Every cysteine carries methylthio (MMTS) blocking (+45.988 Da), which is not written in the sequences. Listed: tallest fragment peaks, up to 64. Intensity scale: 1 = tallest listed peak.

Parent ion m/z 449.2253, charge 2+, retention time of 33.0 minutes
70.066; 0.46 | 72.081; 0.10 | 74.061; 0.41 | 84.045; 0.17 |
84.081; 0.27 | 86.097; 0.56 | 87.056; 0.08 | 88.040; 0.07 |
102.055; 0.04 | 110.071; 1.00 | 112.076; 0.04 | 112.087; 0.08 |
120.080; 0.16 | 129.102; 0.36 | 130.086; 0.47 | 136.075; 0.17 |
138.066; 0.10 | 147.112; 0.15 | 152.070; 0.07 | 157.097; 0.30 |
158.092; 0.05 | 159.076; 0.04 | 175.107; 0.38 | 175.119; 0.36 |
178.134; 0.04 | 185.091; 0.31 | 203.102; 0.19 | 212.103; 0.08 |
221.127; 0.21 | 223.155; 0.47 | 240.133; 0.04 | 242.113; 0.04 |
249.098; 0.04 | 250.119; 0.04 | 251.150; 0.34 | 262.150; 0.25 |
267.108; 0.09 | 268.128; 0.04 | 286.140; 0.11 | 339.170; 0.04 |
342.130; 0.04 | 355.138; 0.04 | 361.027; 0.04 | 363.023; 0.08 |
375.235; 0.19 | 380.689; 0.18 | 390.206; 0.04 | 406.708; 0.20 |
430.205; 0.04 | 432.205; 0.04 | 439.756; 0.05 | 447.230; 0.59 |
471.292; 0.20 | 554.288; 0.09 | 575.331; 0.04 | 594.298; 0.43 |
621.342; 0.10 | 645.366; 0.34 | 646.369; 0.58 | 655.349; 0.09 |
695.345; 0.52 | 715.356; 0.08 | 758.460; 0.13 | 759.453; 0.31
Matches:
1. TTTFGTNR | 0.99
Mods: none; Theoretical neutral mass: 896.4352 Da; Precursor error: +0.9 ppm; Share of listed intensity explained: 30%; Protein match: Uncharacterized membrane protein YGL140C (YGL140C, P53120); Species: Saccharomyces cerevisiae; Stretches of unproven order: T6-N7
Matched peaks:
* 74.061 = a1
* 87.056 = immonium N
* 112.087 = immonium R-NH3
* 120.080 = immonium F
* 158.092 = y1-NH3
* 175.107 = a2
* 175.119 = y1
* 185.091 = b2-H2O
* 203.102 = b2
* 286.140 = b3-H2O
* 339.170 = y6-H2O++
* 390.206 = y3
* 430.205 = y4-NH3
* 447.230 = y4
* 594.298 = y5
* 695.345 = y6

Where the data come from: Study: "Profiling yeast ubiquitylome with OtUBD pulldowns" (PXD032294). Sample species: Saccharomyces cerevisiae. Experimental condition: material: whole cell lysate, affinity pulldown eluate; medium: YPD; time: mid-exponential phase. Digestion enzyme: trypsin. Run on Q Exactive.